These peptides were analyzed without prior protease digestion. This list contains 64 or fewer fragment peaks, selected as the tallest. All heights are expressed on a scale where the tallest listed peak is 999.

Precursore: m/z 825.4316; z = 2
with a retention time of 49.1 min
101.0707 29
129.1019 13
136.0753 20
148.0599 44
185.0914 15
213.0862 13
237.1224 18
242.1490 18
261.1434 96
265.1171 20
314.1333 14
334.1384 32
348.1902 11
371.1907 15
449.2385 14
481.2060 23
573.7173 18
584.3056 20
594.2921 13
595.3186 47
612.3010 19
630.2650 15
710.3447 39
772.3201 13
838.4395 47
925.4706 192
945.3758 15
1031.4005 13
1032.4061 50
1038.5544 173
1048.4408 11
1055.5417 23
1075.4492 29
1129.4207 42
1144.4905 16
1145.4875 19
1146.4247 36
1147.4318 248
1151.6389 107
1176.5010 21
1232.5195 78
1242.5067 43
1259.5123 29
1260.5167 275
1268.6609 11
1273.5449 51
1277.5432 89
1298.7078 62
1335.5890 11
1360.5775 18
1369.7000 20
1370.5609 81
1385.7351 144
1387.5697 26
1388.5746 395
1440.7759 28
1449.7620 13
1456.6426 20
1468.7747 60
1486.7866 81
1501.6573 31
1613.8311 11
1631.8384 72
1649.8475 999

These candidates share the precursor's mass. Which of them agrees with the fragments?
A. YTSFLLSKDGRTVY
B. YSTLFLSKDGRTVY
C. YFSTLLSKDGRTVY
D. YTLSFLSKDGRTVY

Candidate A: YTSFLLSKDGRTVY. Matched b and y ions by option: 15 for A, 12 for B, 12 for C and 13 for D.

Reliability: 99%
Annotated peaks: 136.0753: imm Y, 237.1224: a(2)+, 265.1171: b(2)+, 334.1384: b(3)-H2O+, 348.1902: internal SFL, 449.2385: internal TSFL, 481.2060: b(4)-H2O+, 584.3056: a(5)+, 594.2921: b(5)-H2O+, 595.3186: y(5)+, 612.3010: b(5)+, 710.3447: y(6)+, 838.4395: y(7)+, 925.4706: y(8)+, 1038.5544: y(9)+, 1055.5417: b(9)+, 1151.6389: y(10)+, 1268.6609: b(11)+, 1298.7078: y(11)+, 1369.7000: b(12)+, 1385.7351: y(12)+, 1440.7759: a(13)+, 1468.7747: b(13)+, 1486.7866: y(13)+, 1649.8475: parent+
Probable co-eluting peptide: DPTGTYHGDSDLQLE, 2+, precursor 824.36. Ions: 148.0599: y(1)+, 213.0862: b(2)+, 261.1434: y(2)+, 314.1333: b(3)+, 772.3201: b(7)+, 1031.4005: b(10)+, 1146.4247: b(11)+, 1259.5123: b(12)+, 1387.5697: b(13)+